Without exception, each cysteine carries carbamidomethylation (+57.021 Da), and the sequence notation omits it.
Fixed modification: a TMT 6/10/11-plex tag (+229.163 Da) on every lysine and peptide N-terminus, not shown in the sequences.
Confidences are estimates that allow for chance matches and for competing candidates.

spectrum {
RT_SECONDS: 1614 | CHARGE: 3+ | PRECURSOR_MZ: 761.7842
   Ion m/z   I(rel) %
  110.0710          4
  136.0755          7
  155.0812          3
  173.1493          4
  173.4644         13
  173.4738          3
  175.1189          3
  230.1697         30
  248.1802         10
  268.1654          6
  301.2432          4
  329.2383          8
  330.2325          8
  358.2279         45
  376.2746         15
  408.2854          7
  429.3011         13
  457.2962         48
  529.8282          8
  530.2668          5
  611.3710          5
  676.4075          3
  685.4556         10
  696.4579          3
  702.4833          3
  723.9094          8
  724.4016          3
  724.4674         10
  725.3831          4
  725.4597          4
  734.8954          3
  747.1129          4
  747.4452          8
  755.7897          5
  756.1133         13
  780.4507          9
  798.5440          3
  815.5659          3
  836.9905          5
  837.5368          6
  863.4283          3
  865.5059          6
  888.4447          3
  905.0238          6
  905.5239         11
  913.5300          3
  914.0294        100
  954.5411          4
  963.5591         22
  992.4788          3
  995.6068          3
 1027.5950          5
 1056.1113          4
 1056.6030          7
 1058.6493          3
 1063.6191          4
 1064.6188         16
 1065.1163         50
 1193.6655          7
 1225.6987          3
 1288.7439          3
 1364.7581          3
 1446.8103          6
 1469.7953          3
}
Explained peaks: y1 376.2746, y4 702.4833, y5 815.5659, y5^2 408.2854, y7 1058.6493, y7^2 529.8282, y9 1288.7439, y11 1446.8103, y11^2 723.9094, y12^2 780.4507, y13^2 836.9905, y14^2 865.5059, y15^2 914.0294, y16^2 963.5591, b1 358.2279, b2 457.2962, b4 611.3710, b6 837.5368, b8 995.6068, b10 1225.6987, b16^2 954.5411, y4-17 685.4556, y5-17 798.5440, y15-18^2 905.0238, y15-17^2 905.5239, a1 330.2325, a2 429.3011, parent-18^3 755.7897, parent-17^3 756.1133, internal-PG 155.0812, internal-PGL 268.1654, cleaved tag 230.1697
ID: QVPGLLGTTENELGLRK
Match probability: 99%
Molecular formula: C95[13C]8H177N25[15N]2O30 | Calculated mass: 2282.3364 Da | Bond coverage: 11 of 16 | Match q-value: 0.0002 | Protein match: Formate dehydrogenase (FDH, G0SGU4) | Organism: Chaetomium thermophilum | Stretches of unproven order: G7-T8, T9-E10, N11-E12, G14-R16

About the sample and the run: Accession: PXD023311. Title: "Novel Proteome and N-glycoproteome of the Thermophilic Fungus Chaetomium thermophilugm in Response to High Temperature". The biological source of the sample is Thermochaetoides thermophila. Experimental condition: strain: CGMCC 3.17990; material: mycelium; medium: CCM medium; time: 3 days growth; temperature: 30, 50 and 55 °C mixed in one TMT set; fraction: 15. Protease for the digest: trypsin. The measurements used Q Exactive Plus as the mass spectrometer and HCD for fragmentation.